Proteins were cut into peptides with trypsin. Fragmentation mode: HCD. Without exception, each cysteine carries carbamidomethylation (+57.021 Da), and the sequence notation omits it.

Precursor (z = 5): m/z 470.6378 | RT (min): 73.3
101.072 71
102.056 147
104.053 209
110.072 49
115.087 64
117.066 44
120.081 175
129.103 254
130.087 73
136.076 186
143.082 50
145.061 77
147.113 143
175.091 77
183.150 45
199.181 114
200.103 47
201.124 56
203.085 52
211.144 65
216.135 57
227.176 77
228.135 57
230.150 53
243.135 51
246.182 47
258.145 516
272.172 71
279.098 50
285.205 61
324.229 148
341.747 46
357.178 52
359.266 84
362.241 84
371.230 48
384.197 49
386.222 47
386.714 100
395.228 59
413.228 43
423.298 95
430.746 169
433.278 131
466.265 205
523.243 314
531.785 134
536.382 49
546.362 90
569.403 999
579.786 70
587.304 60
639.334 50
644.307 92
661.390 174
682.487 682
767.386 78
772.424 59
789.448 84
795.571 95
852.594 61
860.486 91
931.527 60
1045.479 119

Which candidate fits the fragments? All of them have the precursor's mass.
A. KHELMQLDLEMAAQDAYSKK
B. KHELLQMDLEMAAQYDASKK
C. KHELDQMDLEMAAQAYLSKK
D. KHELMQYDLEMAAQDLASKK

KHELMQYDLEMAAQDLASKK, choice D. Count of matched b and y ions: 5 for A, 3 for B, 2 for C and 19 for D.

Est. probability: 99%
Identified fragments: 101.07 is Q immonium; 102.06 is E immonium; 104.05 is M immonium; 110.07 is H immonium; 129.10 is y1-H2O; 130.09 is y1-NH3; 136.08 is Y immonium; 147.11 is y1; 357.18 is internal QDL; 362.24 is y3; 384.20 is b6^2+; 386.22 is y7-H2O^2+; 386.71 is y7-NH3^2+; 395.23 is y7^2+; 430.75 is y8^2+; 433.28 is y4; 466.27 is y9^2+; 523.24 is b8^2+; 531.79 is y10^2+; 546.36 is y5; 579.79 is b9^2+; 587.30 is y11-H2O^2+; 639.33 is b5; 644.31 is b10^2+; 661.39 is y6; 767.39 is b6; 772.42 is y7-NH3; 789.45 is y7; 860.49 is y8; 931.53 is y9; 1045.48 is b8